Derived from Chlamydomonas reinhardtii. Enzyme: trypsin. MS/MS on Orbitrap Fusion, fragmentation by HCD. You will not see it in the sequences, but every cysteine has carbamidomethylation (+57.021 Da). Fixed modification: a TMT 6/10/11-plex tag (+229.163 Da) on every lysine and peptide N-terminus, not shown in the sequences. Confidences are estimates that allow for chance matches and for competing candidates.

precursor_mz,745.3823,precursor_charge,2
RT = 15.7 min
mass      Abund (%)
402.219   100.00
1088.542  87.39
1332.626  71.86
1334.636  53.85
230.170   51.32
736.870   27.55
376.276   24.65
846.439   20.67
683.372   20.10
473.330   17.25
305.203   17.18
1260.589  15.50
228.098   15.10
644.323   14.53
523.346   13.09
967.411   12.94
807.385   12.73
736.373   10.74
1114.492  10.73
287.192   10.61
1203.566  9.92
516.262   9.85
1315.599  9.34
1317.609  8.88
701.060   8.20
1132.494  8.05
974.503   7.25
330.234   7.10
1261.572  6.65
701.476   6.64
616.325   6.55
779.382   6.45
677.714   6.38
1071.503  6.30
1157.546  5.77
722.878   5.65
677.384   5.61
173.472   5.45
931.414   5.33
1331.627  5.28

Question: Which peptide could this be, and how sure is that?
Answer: GN[Deamidated]NQYCFK
Probability: 99%

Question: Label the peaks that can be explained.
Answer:
376.276 → y1
523.346 → y2
683.372 → y3
846.439 → y4
974.503 → y5
1088.542 → y6
1203.566 → y7
287.192 → b1
402.219 → b2
516.262 → b3
644.323 → b4
807.385 → b5
967.411 → b6
1114.492 → b7
1071.503 → y6-NH3
616.325 → a4
736.373 → precursor-H2O^2
736.870 → precursor-NH3^2
230.170 → cleaved tag

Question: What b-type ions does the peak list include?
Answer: b1, b2, b3, b4, b5, b6 and b7.

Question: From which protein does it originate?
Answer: Pherophorin-C2 protein (Q3HTK5), residues 51 to 58; the same sequence is also encoded elsewhere (other genes: 2).

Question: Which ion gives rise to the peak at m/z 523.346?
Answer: For m/z 523.346, the assignment is y2: the last 2 residues (FK), charge 1+.